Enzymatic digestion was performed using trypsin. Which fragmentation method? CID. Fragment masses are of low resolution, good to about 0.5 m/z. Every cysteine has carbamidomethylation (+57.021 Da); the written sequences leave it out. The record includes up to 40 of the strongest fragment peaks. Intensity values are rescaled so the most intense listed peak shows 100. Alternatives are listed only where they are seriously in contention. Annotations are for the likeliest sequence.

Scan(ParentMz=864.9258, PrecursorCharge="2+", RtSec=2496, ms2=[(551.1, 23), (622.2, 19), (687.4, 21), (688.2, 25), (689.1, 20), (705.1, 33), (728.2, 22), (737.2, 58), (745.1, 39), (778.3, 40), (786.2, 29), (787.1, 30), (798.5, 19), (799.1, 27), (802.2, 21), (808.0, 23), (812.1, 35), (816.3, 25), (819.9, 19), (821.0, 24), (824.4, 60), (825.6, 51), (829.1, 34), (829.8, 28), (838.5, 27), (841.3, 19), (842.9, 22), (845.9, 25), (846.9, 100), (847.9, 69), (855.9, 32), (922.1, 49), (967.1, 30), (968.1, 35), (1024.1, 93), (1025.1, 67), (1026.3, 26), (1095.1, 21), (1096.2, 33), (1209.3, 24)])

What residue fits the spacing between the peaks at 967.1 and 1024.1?
gap=57.0; residue=glycine (G); residue mass=57.0

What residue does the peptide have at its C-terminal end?
Residue: lysine (K).

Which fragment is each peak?
- 551.1: y5
- 622.2: y6 +A
- 967.1: y9 +PTF
- 1024.1: y10 +G
- 1095.1: y11 +A
- 1209.3: y12 +N
- 737.2: y14(2+) +YT
- 705.1: b7
- 728.2: y14-18(2+)
- 688.2: b7-17
- 855.9: prec-18(2+)
- 1025.1: y10 13C

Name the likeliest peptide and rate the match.
GVVYTNAGPTFASESTK
Conf.: 99%
Alternatives: none

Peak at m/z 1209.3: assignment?
The ion y12 accounts for m/z 1209.3: the last 12 residues (NAGPTFASESTK), charge 1+.

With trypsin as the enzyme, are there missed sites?
Count: 0.

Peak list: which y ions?
y5, y6, y9, y10, y11, y12 and y14.

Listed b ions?
b7.